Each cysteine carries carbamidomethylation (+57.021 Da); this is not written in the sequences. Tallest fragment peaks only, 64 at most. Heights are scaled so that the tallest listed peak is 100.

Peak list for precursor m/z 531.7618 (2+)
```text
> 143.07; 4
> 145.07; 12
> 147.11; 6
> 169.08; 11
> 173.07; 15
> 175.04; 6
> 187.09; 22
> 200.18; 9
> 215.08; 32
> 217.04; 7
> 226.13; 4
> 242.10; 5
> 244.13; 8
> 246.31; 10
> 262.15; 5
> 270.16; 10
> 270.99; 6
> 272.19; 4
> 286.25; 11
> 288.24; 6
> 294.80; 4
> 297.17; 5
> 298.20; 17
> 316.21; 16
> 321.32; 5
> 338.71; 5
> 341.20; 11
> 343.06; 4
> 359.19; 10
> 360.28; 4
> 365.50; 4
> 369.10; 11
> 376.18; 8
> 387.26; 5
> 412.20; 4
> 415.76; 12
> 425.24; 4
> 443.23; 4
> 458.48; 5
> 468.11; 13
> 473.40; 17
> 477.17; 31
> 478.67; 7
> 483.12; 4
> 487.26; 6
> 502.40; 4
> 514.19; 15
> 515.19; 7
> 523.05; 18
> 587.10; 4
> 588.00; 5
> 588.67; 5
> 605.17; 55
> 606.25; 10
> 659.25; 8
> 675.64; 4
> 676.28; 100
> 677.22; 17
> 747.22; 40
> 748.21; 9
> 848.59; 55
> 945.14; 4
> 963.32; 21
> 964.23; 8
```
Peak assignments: y1 +R 175.04, y2 +S 262.15, y3 +N 376.18, y4 +T 477.17, y5 +Q 605.17, y6 +A 676.28, y6 2+ 338.71, y7 +A 747.22, y8 +T 848.59, y9 +D 963.32, b2 +VD 215.08, b3 +T 316.21, b4 +A 387.26, y2-H2O 244.13, y8-H2O 2+ 415.76, y9-H2O 2+ 473.40, b3-H2O 298.20, b4-H2O 369.10, a2 187.09, a3 288.24, a4 or y3-NH3 359.19, y5 iso1 606.25, y6 iso1 677.22, y7 iso1 748.21, y9 iso1 964.23
Possible identities: {"VDTAAQTNSR": "99%"}
Modified residues: none
Formula: C41H71N15O18
Calculated monoisotopic mass: 1061.5102 Da
Precursor mass error: -1.0 ppm
Share of listed intensity explained: 66%
Cleavages seen: 9 of 9
Species: Homo sapiens
Order not fixed by the main ion series: none

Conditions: Organisms in this study: Homo sapiens and Human coronavirus OC43. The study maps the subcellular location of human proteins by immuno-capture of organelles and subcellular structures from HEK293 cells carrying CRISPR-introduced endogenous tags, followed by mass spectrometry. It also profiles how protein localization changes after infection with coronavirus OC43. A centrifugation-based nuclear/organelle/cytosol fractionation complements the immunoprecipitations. Recorded for this sample: strain: HEK293; material: cells. Digestion of the proteins employed trypsin. Instrument and fragmentation method: Orbitrap Fusion Lumos, HCD. Fragment masses are of low resolution, good to about 0.5 m/z.